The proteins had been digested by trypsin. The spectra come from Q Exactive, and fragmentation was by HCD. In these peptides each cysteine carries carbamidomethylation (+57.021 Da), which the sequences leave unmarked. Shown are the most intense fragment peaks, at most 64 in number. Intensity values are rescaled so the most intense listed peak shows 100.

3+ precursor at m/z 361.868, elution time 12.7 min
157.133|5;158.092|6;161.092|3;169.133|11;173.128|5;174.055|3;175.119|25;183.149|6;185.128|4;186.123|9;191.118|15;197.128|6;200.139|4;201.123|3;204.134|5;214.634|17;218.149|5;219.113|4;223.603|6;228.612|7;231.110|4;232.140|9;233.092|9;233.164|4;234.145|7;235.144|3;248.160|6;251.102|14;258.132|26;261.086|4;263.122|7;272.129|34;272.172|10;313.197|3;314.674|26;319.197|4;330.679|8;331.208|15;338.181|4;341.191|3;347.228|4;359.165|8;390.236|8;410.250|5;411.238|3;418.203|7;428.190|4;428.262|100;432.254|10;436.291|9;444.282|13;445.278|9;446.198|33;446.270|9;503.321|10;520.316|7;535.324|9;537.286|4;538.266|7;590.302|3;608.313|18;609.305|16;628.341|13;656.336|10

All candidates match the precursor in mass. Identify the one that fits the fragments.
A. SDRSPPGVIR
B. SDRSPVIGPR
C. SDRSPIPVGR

Select C (SDRSPIPVGR).

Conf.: secure
Matched peaks:
428.26,y4
272.13,b5(2+)
446.20,b4
175.12,y1
214.63,y4(2+)
331.21,y3
628.34,a6
169.13,int(PV-CO)
656.34,b6
232.14,y2
359.17,b3
263.12,b5-H2O(2+)
418.20,a4
197.13,int(PV)
158.09,y1-NH3
223.60,b4(2+)
410.25,y4-H2O
428.19,b4-H2O
313.20,y3-H2O
411.24,y4-NH3
341.19,int(RSP)